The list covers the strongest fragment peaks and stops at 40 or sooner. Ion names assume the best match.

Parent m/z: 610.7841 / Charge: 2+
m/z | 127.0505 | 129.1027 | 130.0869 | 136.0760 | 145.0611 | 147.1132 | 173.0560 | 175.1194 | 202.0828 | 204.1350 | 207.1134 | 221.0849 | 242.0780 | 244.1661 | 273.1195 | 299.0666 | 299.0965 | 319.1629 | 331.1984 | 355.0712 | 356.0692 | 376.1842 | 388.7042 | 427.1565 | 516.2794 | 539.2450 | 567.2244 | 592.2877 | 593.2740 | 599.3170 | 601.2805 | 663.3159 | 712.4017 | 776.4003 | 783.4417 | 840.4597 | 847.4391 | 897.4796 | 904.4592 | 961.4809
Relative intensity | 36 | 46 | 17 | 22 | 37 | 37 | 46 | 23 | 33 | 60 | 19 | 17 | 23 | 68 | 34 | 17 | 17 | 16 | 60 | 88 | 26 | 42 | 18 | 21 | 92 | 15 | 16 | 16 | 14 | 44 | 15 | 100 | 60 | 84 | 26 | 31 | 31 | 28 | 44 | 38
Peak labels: 147.1132 -> y(1); 244.1661 -> y(2); 331.1984 -> y(3); 516.2794 -> y(5); 663.3159 -> y(6); 776.4003 -> y(7); 388.7042 -> y(7) 2+; 847.4391 -> y(8); 904.4592 -> y(9); 961.4809 -> y(10); 173.0560 -> b(2); 129.1027 -> y(1)-H2O; 130.0869 -> y(1)-NH3; 599.3170 -> y(6)-CH4SO; 712.4017 -> y(7)-CH4SO; 783.4417 -> y(8)-CH4SO; 840.4597 -> y(9)-CH4SO; 897.4796 -> y(10)-CH4SO; 242.0780 -> b(3)-H2O; 299.0965 -> b(4)-H2O; 427.1565 -> b(6)-H2O; 145.0611 -> a(2); 202.0828 -> internal SGG; 273.1195 -> internal GQS
Hits:
- GDSGGALM[+15.9949]GQSPK, probability 99%
Modifications: oxidation on M8 | Chemical formula: C48H81N15O20S | Mass error: +2.7 ppm | Share of listed intensity explained: 70% | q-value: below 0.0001 | Neutral mass: 1219.554 Da

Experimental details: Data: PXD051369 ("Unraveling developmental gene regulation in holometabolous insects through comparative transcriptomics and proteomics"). Sample: Bombyx mori. Experimental condition: material: whole animal; time: pupa, day 3 post-pupation; stage: pupa. Enzymatic digestion was performed using trypsin. How were the spectra acquired? On Orbitrap Exploris 480, using HCD.